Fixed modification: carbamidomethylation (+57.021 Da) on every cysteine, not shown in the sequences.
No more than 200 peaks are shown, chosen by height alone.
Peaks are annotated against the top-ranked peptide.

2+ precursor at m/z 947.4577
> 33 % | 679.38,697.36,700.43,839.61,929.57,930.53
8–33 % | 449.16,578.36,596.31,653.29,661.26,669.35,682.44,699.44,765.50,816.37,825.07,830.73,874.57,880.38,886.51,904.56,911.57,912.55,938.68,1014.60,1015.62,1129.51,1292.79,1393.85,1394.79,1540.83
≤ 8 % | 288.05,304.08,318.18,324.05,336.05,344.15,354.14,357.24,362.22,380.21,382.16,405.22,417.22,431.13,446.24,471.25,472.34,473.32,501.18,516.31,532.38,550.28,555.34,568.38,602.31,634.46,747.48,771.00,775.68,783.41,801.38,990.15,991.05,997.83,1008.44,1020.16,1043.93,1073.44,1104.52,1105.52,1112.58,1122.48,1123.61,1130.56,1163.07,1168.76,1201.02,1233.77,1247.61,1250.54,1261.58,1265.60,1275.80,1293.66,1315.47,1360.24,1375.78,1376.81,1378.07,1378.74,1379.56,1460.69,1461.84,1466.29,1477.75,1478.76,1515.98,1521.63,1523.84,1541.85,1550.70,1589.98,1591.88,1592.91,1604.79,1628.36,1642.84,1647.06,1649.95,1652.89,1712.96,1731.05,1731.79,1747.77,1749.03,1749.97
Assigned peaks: 417.22 [y4], 516.31 [y5 +V], 886.51 [y8 +NQQ], 1014.60 [y9 +K], 1129.51 [y10 +D], 1292.79 [y11 +Y], 1393.85 [y12 +T], 697.36 [y12^2], 1540.83 [y13 +F], 771.00 [y13^2], 839.61 [y14^2 +H], 354.14 [b3 +SEH], 501.18 [b4 +F], 602.31 [b5 +T], 765.50 [b6 +Y], 880.38 [b7 +D], 1008.44 [b8 +K], 1122.48 [b9 +N], 1250.54 [b10 +Q], 1378.74 [b11 +Q], 1477.75 [b12 +V], 1591.88 [b13 +N], 825.07 [b14^2 +G], 874.57 [b15^2 +V], 1112.58 [y10-NH3], 1376.81 [y12-NH3], 1523.84 [y13-NH3], 830.73 [y14-H2O^2], 336.05 [b3-H2O], 747.48 [b6-H2O], 1104.52 [b9-H2O], 938.68 [prec-H2O^2], 1015.62 [y9 13C], 1130.56 [y10 13C], 1293.66 [y11 13C], 1379.56 [b11 13C], 1394.79 [y12 13C], 1478.76 [b12 13C], 1541.85 [y13 13C], 1592.91 [b13 13C]
Interpretation: SEHFTYDKNQQVNGVK 99%
Elemental formula: C82H124N24O28; Error: -0.4 ppm; Bond coverage: 14 of 15

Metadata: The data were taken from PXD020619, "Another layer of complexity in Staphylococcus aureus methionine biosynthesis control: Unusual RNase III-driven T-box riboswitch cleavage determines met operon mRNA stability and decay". Sample: Staphylococcus aureus subsp. aureus str. Newman. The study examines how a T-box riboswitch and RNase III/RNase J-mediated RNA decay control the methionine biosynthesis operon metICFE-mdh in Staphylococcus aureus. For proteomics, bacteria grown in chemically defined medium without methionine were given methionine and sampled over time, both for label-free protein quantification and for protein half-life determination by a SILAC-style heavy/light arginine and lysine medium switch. Conditions of this sample: strain: Newman; material: cells; medium: chemically defined medium without methionine; treatment: methionine addition after methionine deprivation; dose: 10 mM methionine. Cleavage enzyme: trypsin. MS2 resolution: low (0.5 m/z tolerance).